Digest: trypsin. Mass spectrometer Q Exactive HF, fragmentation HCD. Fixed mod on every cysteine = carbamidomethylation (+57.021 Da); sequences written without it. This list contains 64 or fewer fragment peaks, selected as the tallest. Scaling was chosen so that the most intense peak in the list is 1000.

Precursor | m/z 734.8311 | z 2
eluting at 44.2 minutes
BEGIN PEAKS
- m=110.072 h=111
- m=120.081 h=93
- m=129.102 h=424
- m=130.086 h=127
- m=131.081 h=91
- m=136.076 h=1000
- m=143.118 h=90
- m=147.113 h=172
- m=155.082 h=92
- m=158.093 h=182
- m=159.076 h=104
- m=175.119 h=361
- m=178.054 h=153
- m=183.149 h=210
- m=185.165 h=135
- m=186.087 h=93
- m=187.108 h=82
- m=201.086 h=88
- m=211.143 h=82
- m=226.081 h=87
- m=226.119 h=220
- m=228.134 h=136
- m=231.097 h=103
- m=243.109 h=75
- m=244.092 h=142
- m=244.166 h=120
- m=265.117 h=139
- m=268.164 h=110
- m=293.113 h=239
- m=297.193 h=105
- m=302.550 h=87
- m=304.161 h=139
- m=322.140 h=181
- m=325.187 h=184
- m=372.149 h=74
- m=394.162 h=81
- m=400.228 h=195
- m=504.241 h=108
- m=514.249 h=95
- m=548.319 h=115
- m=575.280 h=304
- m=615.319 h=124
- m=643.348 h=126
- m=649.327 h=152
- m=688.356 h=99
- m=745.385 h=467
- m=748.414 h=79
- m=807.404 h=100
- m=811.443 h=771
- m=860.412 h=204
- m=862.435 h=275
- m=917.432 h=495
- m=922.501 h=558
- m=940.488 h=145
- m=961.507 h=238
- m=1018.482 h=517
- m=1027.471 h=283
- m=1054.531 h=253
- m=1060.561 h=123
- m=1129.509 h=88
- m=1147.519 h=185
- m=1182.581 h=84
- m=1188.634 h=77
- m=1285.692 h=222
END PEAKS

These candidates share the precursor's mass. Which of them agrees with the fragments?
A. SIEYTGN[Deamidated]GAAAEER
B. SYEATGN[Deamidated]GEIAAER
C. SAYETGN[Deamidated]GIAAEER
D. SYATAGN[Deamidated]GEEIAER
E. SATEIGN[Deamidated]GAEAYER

C, which is SAYETGN[Deamidated]GIAAEER.

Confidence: 99%
Assigned peaks:
131.08 → a2
136.08 → immonium Y
158.09 → y1-NH3
159.08 → b2
175.12 → y1
304.16 → y2
322.14 → b3
394.16 → internal YET
504.24 → y4
575.28 → y5
688.36 → y6
745.39 → y7
860.41 → y8
917.43 → y9
1018.48 → y10
1129.51 → y11-H2O
1147.52 → y11